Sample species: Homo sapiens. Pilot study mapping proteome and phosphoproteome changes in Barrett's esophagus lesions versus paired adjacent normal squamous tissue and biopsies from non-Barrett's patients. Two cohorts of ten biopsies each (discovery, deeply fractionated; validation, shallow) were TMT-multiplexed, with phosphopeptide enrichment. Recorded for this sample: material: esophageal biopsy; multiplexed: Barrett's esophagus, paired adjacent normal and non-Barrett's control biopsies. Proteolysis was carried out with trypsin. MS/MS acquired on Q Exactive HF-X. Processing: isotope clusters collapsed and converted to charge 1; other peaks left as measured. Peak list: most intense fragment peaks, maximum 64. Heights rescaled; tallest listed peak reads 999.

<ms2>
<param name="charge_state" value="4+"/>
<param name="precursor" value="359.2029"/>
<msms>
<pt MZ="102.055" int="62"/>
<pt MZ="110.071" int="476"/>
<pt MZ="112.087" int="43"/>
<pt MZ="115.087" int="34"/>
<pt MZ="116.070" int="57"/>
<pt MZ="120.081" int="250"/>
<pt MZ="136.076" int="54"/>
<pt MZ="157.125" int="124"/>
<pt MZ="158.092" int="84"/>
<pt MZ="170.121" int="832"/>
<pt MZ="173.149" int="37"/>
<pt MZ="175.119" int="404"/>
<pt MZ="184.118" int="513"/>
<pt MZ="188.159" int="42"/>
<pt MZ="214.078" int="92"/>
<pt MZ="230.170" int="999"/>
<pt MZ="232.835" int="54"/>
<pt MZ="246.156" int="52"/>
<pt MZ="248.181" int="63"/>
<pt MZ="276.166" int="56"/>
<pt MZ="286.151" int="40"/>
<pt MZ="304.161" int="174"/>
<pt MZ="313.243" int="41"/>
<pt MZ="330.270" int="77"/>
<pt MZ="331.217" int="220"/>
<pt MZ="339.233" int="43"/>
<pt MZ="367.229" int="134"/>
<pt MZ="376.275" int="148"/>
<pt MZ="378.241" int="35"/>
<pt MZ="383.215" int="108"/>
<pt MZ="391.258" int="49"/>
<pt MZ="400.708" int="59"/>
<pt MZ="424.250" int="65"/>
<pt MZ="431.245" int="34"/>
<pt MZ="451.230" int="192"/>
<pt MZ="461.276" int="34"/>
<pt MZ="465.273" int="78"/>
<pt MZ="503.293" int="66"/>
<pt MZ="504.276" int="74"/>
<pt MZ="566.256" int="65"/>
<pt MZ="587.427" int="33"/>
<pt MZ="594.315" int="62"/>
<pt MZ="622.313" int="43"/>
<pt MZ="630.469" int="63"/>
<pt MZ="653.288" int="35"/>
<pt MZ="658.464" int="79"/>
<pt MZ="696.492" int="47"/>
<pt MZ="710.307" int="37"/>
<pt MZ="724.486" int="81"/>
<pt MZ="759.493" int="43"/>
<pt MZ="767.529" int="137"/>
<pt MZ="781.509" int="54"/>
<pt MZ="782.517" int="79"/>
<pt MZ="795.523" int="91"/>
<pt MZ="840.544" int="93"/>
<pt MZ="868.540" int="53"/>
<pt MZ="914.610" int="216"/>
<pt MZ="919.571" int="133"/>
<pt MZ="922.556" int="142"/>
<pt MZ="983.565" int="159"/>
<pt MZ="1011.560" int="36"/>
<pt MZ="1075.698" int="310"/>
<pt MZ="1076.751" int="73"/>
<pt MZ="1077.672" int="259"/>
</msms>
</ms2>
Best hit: [TMT6plex]-HK[TMT6plex]GSDFER - 0.99
Formula: C57[13C]8H102N16[15N]2O18 | Precursor mass error: -0.3 ppm | Species: Homo sapiens | Order not shown by the fragments: none
Peak assignments:
ion	m/z
immonium E	102.055
immonium H	110.071
immonium R-NH3	112.087
immonium F	120.081
y1-NH3	158.092
y1	175.119
b1^2	184.118
tag ion	230.170
y2-H2O	286.151
y2	304.161
a1	339.233
b1	367.229
b3^2	391.258
y3	451.230
y4	566.256
y5	653.288
a2	696.492
y6	710.307
b2	724.486
b3	781.509
a4	840.544
b4	868.540
b5	983.565